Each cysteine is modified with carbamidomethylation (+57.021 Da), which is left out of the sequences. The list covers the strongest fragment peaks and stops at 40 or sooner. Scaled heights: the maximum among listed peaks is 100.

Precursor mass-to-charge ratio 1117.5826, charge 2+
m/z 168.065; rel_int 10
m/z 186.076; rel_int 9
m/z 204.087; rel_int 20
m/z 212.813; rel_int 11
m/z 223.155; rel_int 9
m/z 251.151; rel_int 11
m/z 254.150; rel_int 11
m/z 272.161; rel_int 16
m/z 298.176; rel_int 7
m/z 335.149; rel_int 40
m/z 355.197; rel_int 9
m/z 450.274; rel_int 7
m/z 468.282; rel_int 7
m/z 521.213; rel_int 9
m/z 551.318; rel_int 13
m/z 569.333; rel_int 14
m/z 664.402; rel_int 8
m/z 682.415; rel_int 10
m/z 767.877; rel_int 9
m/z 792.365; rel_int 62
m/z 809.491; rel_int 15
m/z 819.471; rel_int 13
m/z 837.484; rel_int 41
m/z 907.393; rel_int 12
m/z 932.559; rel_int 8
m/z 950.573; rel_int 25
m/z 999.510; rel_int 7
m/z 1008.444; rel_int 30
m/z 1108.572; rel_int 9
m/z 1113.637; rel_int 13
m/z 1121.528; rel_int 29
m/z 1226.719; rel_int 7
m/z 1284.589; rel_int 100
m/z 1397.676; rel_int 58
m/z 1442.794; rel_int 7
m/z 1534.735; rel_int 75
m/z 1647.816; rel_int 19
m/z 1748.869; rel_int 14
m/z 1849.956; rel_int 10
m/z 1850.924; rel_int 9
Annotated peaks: 335.15 y2 +RC, 521.21 y4 +AD, 792.37 y7 +SAL, 907.39 y8 +D, 1008.44 y9 +T, 1121.53 y10 +L, 1284.59 y11 +Y, 1397.68 y12 +I, 1534.74 y13 +H, 767.88 y13++, 1647.82 y14 +L, 1748.87 y15 +T, 272.16 b3 +LGT, 837.48 b8, 950.57 b9 +I, 1113.64 b10 +Y, 1226.72 b11 +L, 1442.79 b13 +TD, 254.15 b3-H2O, 468.28 b5-H2O, 569.33 b6-H2O, 682.42 b7-H2O, 819.47 b8-H2O, 932.56 b9-H2O, 809.49 a8, 1108.57 prec-H2O++, 223.16 int LH-CO, 251.15 int LH
Best match: LGTLTTLHIYLTDSALADRC [99%]
Modified residues: only the fixed ones
Formula: C97H160N26O32S
Theoretical neutral mass: 2233.1413 Da
Error: +4.2 ppm
Bonds covered: 12 of 19
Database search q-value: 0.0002
Source protein: Uncharacterized protein (DPMN_165469, A0A9D4EVD6)
Location: 272-291
Species: Dreissena polymorpha
Stretches of unproven order: L1-T3, L4-T5, S14-L16, A17-D18, R19-C20

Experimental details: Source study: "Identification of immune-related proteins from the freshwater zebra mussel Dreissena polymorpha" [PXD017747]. The biological material was derived from Dreissena polymorpha. The protease used was trypsin. The instrument was Q Exactive HF.